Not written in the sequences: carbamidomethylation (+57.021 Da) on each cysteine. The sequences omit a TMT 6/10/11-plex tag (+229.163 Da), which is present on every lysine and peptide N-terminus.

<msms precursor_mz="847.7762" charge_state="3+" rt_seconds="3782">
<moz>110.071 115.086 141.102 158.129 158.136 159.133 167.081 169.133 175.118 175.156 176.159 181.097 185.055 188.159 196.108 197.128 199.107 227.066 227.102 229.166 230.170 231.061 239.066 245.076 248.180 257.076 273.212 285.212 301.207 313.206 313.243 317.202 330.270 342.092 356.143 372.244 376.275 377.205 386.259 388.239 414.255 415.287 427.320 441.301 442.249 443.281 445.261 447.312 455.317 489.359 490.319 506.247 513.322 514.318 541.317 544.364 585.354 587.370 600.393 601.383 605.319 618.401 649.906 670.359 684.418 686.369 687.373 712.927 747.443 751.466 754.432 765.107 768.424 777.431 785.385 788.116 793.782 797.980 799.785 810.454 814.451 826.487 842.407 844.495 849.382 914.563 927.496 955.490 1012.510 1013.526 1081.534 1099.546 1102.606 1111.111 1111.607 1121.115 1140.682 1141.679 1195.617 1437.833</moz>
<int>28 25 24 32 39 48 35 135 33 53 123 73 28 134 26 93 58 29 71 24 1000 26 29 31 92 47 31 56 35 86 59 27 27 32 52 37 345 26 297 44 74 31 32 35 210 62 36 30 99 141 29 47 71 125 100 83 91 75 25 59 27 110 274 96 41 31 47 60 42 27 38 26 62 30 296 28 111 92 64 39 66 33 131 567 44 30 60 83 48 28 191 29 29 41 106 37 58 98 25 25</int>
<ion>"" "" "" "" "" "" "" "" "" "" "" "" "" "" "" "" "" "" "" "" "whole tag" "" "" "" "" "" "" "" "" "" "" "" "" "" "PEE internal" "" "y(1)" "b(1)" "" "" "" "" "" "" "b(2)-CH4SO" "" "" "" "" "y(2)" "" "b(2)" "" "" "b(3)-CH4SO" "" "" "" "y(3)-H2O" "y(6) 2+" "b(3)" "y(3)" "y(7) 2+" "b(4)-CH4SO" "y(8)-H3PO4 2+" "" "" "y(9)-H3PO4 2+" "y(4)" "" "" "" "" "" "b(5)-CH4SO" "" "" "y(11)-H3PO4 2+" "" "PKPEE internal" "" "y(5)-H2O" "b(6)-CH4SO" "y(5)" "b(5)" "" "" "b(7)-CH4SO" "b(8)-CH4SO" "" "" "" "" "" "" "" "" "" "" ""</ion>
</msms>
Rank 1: M(+15.99)EVEDGLGS(+79.97)PKPEEIK [secure]
Modified residues: oxidation on M1 and phosphorylation on S9 | Monoisotopic mass: 2540.3054 Da | Precursor mass error: +0.6 ppm | Share of listed intensity explained: 49% | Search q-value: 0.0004 | Protein match: Mediator of RNA polymerase II transcription subunit 13-like (MED13L, Q71F56) | Order not shown by the fragments: E4-D5, G6-S9

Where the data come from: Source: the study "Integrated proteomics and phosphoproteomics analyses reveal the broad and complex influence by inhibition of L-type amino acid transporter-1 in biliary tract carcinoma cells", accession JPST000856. The sample was sourced from Homo sapiens. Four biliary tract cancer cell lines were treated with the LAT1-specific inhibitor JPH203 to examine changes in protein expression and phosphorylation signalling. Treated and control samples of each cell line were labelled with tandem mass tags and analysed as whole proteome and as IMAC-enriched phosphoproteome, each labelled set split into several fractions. Experimental condition: strain: KKU-100; material: biliary tract cancer cells; extract: IMAC phosphopeptide enrichment. Digestion enzyme: trypsin. MS used: Q Exactive.